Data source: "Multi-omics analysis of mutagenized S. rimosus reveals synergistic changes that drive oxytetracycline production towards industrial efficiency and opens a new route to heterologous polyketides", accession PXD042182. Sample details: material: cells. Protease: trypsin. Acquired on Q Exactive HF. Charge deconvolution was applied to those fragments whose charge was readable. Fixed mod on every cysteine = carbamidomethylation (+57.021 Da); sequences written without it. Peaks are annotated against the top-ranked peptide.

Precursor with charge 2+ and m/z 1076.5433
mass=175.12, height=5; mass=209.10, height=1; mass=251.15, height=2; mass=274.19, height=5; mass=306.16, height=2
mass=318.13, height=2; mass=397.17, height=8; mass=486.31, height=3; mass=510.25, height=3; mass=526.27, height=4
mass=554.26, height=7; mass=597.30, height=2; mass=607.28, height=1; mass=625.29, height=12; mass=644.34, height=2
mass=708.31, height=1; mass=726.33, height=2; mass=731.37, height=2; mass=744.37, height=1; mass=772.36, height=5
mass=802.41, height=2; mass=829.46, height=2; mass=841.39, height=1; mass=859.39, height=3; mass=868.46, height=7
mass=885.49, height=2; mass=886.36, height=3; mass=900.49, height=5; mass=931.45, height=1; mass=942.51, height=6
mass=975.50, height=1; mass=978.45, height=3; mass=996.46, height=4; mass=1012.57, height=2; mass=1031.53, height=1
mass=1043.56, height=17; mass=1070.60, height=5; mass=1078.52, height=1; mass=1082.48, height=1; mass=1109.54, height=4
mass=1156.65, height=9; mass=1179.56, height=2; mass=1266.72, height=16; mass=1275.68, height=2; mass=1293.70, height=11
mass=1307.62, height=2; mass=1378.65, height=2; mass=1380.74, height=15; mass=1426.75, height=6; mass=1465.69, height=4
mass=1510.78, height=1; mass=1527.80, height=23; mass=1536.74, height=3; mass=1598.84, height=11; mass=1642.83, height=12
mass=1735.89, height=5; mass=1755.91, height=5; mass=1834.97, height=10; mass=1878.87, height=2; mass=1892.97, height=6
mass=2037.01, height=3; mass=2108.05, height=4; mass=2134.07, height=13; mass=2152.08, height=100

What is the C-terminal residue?
Arginine, i.e. R.

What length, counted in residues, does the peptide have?
The peptide is 21 residues long.

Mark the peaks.
175.12 -> y1 | 885.49 -> y9 | 942.51 -> y10 | 1043.56 -> y11 | 1156.65 -> y12 | 1293.70 -> y13 | 1380.74 -> y14 | 1527.80 -> y15 | 1598.84 -> y16 | 1735.89 -> y17 | 1834.97 -> y18 | 975.50 -> y19 2+ | 318.13 -> b3 | 554.26 -> b5 | 625.29 -> b6 | 772.36 -> b7 | 859.39 -> b8 | 996.46 -> b9 | 1109.54 -> b10 | 1510.78 -> y15-NH3 | 607.28 -> b6-H2O | 841.39 -> b8-H2O | 978.45 -> b9-H2O | 597.30 -> a6 | 744.37 -> a7 | 2152.08 -> parent | 209.10 -> int(HA) | 251.15 -> int(HI)

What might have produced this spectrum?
{"TTDVHAFSHITGGGLANNLAR": "confident"}